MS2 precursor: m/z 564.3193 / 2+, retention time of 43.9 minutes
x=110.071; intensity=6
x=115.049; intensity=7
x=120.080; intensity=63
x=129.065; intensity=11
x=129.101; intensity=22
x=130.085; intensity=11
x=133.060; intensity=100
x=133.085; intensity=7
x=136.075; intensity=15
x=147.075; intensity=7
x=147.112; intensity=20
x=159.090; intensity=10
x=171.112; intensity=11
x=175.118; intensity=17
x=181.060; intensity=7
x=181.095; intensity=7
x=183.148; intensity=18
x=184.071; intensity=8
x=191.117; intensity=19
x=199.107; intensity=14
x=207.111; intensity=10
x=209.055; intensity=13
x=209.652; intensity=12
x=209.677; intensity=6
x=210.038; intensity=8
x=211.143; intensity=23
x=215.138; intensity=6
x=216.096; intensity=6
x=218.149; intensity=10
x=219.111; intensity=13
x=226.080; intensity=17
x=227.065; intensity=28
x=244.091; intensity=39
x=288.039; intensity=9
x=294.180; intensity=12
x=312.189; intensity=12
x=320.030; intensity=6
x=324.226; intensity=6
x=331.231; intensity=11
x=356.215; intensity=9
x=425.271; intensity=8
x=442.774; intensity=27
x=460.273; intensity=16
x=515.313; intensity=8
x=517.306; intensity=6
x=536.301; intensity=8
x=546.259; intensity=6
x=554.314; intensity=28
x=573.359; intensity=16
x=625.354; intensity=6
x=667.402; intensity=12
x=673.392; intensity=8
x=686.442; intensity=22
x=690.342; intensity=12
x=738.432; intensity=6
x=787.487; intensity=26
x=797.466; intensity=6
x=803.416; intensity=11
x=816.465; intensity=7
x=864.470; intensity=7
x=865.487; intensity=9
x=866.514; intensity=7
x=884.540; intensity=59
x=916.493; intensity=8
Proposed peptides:
1. DQPTLLEIAK	firm
Mods: none; Molecular formula: C50H86N12O17; Monoisotopic mass: 1126.6234 Da; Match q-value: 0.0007; Precursor neutral mass: 1126.624 Da; Residues whose order the peaks leave open: D1-Q2
Peak labels:
| m/z | ion |
|---|---|
| 147.112 | y1 |
| 218.149 | y2 |
| 331.231 | y3 |
| 460.273 | y4 |
| 573.359 | y5 |
| 686.442 | y6 |
| 787.487 | y7 |
| 884.540 | y8 |
| 442.774 | y8++ |
| 244.091 | b2 |
| 129.101 | y1-H2O |
| 130.085 | y1-NH3 |
| 226.080 | b2-H2O |
| 227.065 | b2-NH3 |
| 216.096 | a2 |
| 294.180 | internal PTL-H2O |
| 312.189 | internal PTL |
| 356.215 | internal LLE |
| 425.271 | internal PTLL |
| 554.314 | internal PTLLE |
| 667.402 | internal PTLLEI |

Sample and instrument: The proteins were cleaved with trypsin. Data were collected on Q Exactive HF-X.